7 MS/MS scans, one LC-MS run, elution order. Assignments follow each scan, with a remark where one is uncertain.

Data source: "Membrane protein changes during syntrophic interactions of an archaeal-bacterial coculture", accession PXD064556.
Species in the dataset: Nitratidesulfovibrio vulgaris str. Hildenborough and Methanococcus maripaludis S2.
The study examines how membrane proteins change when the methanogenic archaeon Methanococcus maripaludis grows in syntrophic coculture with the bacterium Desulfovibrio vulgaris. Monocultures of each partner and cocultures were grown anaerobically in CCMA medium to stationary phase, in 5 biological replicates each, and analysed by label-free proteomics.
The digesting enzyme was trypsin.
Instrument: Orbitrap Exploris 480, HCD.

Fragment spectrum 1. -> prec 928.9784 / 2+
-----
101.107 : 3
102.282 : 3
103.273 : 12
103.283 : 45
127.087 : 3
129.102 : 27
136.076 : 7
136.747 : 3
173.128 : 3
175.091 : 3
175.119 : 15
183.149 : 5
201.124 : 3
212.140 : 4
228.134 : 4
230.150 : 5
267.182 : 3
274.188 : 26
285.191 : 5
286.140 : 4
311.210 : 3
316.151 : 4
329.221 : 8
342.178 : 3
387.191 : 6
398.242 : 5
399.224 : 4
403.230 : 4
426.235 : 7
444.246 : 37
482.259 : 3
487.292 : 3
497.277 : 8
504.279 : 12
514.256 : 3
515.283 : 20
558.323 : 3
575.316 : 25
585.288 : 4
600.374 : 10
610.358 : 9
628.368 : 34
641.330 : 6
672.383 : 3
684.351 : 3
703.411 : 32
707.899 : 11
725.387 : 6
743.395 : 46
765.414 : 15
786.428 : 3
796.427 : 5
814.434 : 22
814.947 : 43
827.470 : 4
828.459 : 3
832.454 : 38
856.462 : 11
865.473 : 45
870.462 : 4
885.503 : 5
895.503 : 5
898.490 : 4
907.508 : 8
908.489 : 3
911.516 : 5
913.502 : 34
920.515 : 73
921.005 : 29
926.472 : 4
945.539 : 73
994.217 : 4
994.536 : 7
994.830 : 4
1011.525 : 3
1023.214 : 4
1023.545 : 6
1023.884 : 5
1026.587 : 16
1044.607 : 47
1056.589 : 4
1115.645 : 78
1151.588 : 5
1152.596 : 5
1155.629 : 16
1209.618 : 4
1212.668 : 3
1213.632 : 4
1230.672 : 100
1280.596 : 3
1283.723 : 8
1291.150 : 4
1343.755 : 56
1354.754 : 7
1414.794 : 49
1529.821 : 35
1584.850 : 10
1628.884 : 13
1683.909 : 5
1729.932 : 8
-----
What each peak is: 175.119 is y1, 814.434 is y7, 201.124 is b2, 387.191 is b4, 684.351 is b7, 1213.632 is b12, 796.427 is y7-H2O, 482.259 is b5-H2O, 173.128 is a2, 230.150 is a3, 101.107 is imm(K)
ID: TVGELSPDMILGKPEDR, uncertain
Further peaks fit a co-eluting peptide: KTVDALDAVLEKATEVR, charge 2, m/z 929.52; its peaks: 274.188 is y2, 329.221 is b3, 403.230 is y3, 444.246 is b4, 504.279 is y4, 515.283 is b5, 575.316 is y5, 628.368 is b6, 703.411 is y6, 743.395 is b7, 832.454 is y7, 913.502 is b9, 945.539 is y8, 1026.587 is b10, 1044.607 is y9, 1115.645 is y10, 1155.629 is b11, 1230.672 is y11, 1283.723 is b12, 1343.755 is y12, 1354.754 is b13, 1414.794 is y13, 1529.821 is y14, 1584.850 is b15, 1628.884 is y15, 1729.932 is y16

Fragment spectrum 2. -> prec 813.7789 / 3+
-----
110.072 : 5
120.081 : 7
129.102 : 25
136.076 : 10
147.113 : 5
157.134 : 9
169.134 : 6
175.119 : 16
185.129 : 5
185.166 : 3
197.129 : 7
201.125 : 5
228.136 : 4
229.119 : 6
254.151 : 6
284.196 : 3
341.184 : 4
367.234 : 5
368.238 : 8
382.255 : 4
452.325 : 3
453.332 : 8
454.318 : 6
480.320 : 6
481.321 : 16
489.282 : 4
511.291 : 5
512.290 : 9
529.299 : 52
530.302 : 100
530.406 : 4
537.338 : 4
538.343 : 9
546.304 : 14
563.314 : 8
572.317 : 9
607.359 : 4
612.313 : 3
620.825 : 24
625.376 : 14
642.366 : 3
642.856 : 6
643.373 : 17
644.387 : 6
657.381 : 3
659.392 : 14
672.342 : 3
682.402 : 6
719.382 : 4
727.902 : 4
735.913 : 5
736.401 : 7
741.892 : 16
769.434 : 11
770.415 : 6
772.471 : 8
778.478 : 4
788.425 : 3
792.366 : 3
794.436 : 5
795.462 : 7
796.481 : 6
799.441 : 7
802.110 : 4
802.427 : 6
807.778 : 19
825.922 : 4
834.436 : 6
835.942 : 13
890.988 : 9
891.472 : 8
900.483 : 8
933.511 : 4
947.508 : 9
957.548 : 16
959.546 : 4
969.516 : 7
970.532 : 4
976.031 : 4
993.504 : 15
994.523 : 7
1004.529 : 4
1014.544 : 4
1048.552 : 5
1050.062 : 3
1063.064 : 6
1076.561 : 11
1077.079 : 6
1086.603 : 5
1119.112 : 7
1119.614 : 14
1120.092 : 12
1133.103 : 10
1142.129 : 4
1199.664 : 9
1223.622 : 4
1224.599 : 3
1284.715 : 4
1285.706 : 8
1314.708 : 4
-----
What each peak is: 175.119 is y1, 489.282 is y5, 546.304 is y6, 659.392 is y7, 772.471 is y8, 957.548 is y10, 1086.603 is y11, 1199.664 is y12, 1314.708 is y13, 735.913 is y14^2, 835.942 is y16^2, 900.483 is y17^2, 993.504 is y18^2, 185.129 is b2, 454.318 is b4, 769.434 is b6, 969.516 is b8, 563.314 is b9^2, 620.825 is b10^2, 741.892 is b12^2, 834.436 is b14^2, 890.988 is b15^2, 947.508 is b16^2, 976.031 is b17^2, 1004.529 is b18^2, 1076.561 is b20^2, 1133.103 is b21^2, 642.366 is y7-NH3, 891.472 is y17-H2O^2, 1063.064 is y19-NH3^2, 1119.112 is y20-H2O^2, 1223.622 is b10-NH3, 612.313 is b10-NH3^2, 825.922 is b14-NH3^2, 157.134 is a2, 807.778 is precursor-H2O^3, 228.136 is int LGG, 284.196 is int LLG, 1119.614 is y20-H2O^2 M+1
ID: AILRWEAERDLEGQLLGGSGLR, secure
Protein's organism: Methanococcus maripaludis

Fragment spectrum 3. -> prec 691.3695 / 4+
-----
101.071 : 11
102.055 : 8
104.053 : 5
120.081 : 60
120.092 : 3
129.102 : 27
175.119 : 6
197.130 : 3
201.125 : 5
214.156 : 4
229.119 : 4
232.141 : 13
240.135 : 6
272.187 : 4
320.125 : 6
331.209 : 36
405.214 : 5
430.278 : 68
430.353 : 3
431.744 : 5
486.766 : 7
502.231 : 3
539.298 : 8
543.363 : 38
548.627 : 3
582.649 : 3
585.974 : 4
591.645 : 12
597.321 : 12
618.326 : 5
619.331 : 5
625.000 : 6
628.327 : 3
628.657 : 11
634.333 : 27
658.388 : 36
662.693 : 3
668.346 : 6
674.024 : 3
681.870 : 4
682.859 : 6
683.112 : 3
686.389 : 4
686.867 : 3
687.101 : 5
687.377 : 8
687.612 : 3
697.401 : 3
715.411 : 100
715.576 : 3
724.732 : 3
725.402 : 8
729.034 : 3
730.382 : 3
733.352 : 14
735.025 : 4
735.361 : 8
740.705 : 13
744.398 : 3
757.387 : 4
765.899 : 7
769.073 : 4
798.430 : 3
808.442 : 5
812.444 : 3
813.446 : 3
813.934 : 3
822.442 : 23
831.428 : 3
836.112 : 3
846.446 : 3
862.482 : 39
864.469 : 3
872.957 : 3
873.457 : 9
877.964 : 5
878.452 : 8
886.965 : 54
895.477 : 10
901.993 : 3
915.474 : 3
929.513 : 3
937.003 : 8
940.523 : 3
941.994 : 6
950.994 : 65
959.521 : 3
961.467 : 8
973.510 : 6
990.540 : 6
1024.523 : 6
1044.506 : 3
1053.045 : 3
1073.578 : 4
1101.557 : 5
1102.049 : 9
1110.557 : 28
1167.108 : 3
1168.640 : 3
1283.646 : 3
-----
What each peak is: 175.119 is y1, 232.141 is y2, 331.209 is y3, 430.278 is y4, 543.363 is y5, 272.187 is y5^2, 658.388 is y6, 715.411 is y7, 862.482 is y8, 431.744 is y8^2, 990.540 is y9, 405.214 is b3, 618.326 is b5, 733.352 is b6, 846.446 is b7, 961.467 is b8, 730.382 is b12^2, 765.899 is b13^2, 822.442 is b14^2, 548.627 is b14^3, 886.965 is b15^2, 591.645 is b15^3, 950.994 is b16^2, 634.333 is b16^3, 1024.523 is b17^2, 1053.045 is b18^2, 1110.557 is b19^2, 740.705 is b19^3, 1167.108 is b20^2, 697.401 is y7-H2O, 973.510 is y9-NH3, 486.766 is y9-H2O^2, 240.135 is b2-H2O, 502.231 is b4-NH3, 757.387 is b13-NH3^2, 813.446 is b14-H2O^2, 813.934 is b14-NH3^2, 877.964 is b15-H2O^2, 878.452 is b15-NH3^2, 941.994 is b16-H2O^2, 1102.049 is b19-NH3^2, 686.867 is precursor-H2O^4, 201.125 is int DL-CO, 229.119 is int DL, 320.125 is int FGD, 101.071 is imm(Q), 102.055 is imm(E), 120.081 is imm(F)
ID: KEFNVDLDKVRDALEQFGDIVVGR, secure
Protein's organism: Methanococcus maripaludis

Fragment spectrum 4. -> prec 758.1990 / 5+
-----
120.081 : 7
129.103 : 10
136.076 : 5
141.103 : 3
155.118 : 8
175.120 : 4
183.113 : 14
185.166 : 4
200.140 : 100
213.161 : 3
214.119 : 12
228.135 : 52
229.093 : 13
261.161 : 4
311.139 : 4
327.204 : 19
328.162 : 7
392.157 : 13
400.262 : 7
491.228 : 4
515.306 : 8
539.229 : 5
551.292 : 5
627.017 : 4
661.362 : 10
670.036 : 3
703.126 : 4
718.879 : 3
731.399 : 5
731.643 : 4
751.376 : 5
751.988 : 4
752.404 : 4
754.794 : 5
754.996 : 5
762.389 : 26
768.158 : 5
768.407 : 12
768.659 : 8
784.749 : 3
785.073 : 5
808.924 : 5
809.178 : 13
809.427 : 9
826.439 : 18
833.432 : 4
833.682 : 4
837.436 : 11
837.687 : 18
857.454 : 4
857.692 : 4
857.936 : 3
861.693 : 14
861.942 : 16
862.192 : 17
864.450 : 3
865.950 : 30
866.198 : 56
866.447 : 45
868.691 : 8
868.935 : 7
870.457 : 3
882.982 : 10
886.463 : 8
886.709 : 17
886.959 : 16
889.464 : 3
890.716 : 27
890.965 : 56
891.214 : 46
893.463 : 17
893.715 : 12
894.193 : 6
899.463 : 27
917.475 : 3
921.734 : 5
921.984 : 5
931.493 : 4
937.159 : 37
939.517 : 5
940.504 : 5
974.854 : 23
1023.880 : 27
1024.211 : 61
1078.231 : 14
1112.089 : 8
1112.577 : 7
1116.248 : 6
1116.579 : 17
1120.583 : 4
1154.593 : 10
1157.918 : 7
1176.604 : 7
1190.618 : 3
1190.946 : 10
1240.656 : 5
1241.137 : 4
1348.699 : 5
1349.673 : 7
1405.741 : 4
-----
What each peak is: 175.120 is y1, 400.262 is y6^2, 515.306 is y8^2, 661.362 is y10^2, 718.879 is y11^2, 762.389 is y12^2, 826.439 is y13^2, 551.292 is y13^3, 882.982 is y14^2, 939.517 is y15^2, 1112.089 is y18^2, 1176.604 is y19^2, 784.749 is y19^3, 1240.656 is y20^2, 870.457 is y21^3, 1348.699 is y22^2, 899.463 is y22^3, 937.159 is y23^3, 974.854 is y24^3, 1023.880 is y25^3, 1078.231 is y26^3, 1116.248 is y27^3, 228.135 is b2, 327.204 is b3, 200.140 is a2, 754.794 is precursor-NH3^5, 328.162 is int VNN, 392.157 is int NNY, 491.228 is int VNNY, 539.229 is int NNYF, 120.081 is imm(F), 136.076 is imm(Y), 754.996 is precursor-NH3^5 M+1, 1024.211 is y25^3 M+1, 1116.579 is y27^3 M+1
ID: NLVNNYFIISEKESEELLKSDYETEIRELIR, secure
Protein's organism: Methanococcus maripaludis

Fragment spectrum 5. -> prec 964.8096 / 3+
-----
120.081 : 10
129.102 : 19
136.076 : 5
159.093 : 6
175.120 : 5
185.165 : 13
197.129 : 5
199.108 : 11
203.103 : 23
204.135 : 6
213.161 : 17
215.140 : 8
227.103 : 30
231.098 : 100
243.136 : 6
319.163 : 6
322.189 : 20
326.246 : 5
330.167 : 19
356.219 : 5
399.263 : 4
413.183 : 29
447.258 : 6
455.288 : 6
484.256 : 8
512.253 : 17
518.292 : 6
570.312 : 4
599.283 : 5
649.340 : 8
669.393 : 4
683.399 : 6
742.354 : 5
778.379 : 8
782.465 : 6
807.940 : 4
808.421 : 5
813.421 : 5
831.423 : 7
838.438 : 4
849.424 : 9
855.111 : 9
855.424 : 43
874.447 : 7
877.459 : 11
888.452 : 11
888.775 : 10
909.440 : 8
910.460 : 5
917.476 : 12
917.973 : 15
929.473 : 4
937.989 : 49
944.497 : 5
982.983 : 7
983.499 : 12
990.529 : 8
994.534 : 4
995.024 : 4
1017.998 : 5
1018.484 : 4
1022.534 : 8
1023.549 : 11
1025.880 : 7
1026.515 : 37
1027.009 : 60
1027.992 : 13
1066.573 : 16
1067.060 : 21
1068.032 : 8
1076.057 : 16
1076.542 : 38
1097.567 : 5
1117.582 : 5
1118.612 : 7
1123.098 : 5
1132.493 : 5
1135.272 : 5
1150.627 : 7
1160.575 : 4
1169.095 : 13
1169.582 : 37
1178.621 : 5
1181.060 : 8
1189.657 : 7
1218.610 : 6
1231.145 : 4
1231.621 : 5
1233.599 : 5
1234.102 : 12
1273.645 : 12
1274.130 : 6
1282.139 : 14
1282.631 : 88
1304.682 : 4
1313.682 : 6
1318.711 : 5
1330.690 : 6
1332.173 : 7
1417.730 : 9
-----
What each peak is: 204.135 is y2, 319.163 is y3, 447.258 is y4, 518.292 is y5, 649.340 is y6, 778.379 is y7, 877.459 is y8, 990.529 is y9, 1118.612 is y10, 1189.657 is y11, 1318.711 is y12, 838.438 is y15^2, 917.476 is y17^2, 982.983 is y18^2, 1026.515 is y19^2, 1076.057 is y20^2, 1169.095 is y21^2, 1233.599 is y22^2, 1282.139 is y23^2, 231.098 is b2, 330.167 is b3, 742.354 is b6, 129.102 is y1-H2O, 1017.998 is y19-NH3^2, 1160.575 is y21-NH3^2, 203.103 is a2, 413.183 is int PEW, 512.253 is int VPEW, 599.283 is int PEWVS, 159.093 is imm(W), 917.973 is y17^2 M+1, 1027.009 is y19^2 M+1, 1234.102 is y22^2 M+1
ID: TEVPEWVSMSAEDIEAKIVEMAKDGK, secure
Protein's organism: Methanococcus maripaludis
Further peaks fit a co-eluting peptide: VLLELDVPLKEFSEISGIPYSTLYKITNEKDFR, charge 4, m/z 965.03; its peaks: 175.120 is y1, 213.161 is b2, 322.189 is y2, 326.246 is b3, 455.288 is b4, 683.399 is b6, 782.465 is b7, 1022.534 is y8, 1150.627 is y9

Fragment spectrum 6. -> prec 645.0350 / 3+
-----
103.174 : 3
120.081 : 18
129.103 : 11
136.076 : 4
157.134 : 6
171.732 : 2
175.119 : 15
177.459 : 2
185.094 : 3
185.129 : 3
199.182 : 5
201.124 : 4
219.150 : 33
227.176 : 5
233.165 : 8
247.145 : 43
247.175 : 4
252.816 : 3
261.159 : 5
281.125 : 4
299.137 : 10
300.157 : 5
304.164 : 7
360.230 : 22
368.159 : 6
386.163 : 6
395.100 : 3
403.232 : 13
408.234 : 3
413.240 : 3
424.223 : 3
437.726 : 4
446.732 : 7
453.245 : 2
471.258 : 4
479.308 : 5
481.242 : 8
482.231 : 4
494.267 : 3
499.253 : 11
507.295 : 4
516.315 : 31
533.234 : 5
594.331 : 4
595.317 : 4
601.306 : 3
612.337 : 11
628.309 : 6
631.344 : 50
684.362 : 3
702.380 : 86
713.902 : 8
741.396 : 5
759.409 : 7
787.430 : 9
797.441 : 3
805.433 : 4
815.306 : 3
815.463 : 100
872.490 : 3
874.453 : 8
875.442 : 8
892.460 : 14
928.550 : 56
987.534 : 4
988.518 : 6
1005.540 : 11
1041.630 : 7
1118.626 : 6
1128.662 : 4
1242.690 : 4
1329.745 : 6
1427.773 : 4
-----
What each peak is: 175.119 is y1, 304.164 is y2, 403.232 is y3, 516.315 is y4, 631.344 is y5, 702.380 is y6, 815.463 is y7, 408.234 is y7^2, 928.550 is y8, 1041.630 is y9, 1128.662 is y10, 1242.690 is y11, 1329.745 is y12, 713.902 is y13^2, 787.430 is y14^2, 247.145 is b2, 360.230 is b3, 507.295 is b4, 805.433 is b7, 892.460 is b8, 1005.540 is b9, 1118.626 is b10, 684.362 is y6-H2O, 797.441 is y7-H2O, 874.453 is b8-H2O, 875.442 is b8-NH3, 987.534 is b9-H2O, 988.518 is b9-NH3, 219.150 is a2, 157.134 is int LA-CO, 185.094 is int PS, 185.129 is int LA, 199.182 is int LI-CO, 201.124 is int SL, 227.176 is int LI, 233.165 is int FI-CO, 261.159 is int FI, 281.125 is int PSN-H2O, 299.137 is int PSN, 300.157 is int LAD, 413.240 is int ILAD, 499.253 is int PSNSL, 612.337 is int PSNSLI, 120.081 is imm(F)
ID: VFIFPSNSLILADLVER, secure
Protein's organism: Methanococcus maripaludis

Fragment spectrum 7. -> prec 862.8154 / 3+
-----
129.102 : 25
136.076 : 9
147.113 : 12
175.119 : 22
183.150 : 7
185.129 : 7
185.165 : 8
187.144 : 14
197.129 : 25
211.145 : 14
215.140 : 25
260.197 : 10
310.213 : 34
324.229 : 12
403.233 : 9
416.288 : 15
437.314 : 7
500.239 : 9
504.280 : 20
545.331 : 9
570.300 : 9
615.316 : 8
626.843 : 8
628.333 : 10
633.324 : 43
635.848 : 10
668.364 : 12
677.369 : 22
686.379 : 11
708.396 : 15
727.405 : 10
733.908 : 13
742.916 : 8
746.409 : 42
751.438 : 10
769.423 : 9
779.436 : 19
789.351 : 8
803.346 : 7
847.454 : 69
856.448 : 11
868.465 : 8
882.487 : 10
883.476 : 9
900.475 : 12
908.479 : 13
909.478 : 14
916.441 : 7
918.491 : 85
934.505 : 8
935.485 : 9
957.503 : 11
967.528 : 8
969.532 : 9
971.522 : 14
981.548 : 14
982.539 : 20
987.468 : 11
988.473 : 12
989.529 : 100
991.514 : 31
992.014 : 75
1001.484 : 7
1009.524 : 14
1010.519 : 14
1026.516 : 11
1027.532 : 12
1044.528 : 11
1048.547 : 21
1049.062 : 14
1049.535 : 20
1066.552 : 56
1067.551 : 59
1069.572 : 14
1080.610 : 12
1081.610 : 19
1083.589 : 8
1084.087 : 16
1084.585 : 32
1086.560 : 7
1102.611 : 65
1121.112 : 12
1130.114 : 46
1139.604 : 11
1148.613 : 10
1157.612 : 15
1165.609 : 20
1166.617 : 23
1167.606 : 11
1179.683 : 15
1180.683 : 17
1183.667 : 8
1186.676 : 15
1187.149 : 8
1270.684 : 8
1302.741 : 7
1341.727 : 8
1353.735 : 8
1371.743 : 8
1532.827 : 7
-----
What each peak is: 175.119 is y1, 403.233 is y3, 504.280 is y4, 633.324 is y5, 746.409 is y6, 847.454 is y7, 918.491 is y8, 989.529 is y9, 1102.611 is y10, 1302.741 is y12, 1532.827 is y14, 1130.114 is y21^2, 215.140 is b2, 1183.667 is b11, 1371.743 is b13, 686.379 is b13^2, 742.916 is b14^2, 615.316 is y5-H2O, 900.475 is y8-H2O, 971.522 is y9-H2O, 1121.112 is y21-H2O^2, 197.129 is b2-H2O, 310.213 is b3-H2O, 1353.735 is b13-H2O, 677.369 is b13-H2O^2, 733.908 is b14-H2O^2, 1083.589 is b21-H2O^2, 1084.087 is b21-NH3^2, 187.144 is a2, 185.129 is int LA, 500.239 is int PSSLD, 628.333 is int PSSLDK, 1084.585 is b21-NH3^2 M+1
ID: ITLPSSLDKVETSILAATLETIDR, secure
Protein's organism: Methanococcus maripaludis
Further peaks fit a co-eluting peptide: IPLLGQEMVVVKLDTDDDLAIVGTEAYEGVIK, charge 4, m/z 861.71; its peaks: 147.113 is y1, 211.145 is b2, 260.197 is y2, 324.229 is b3, 416.288 is y4, 437.314 is b4, 545.331 is y5, 708.396 is y6, 751.438 is b7, 779.436 is y7, 908.479 is y8, 981.548 is b9, 1009.524 is y9, 1066.552 is y10, 1080.610 is b10, 1165.609 is y11, 1179.683 is b11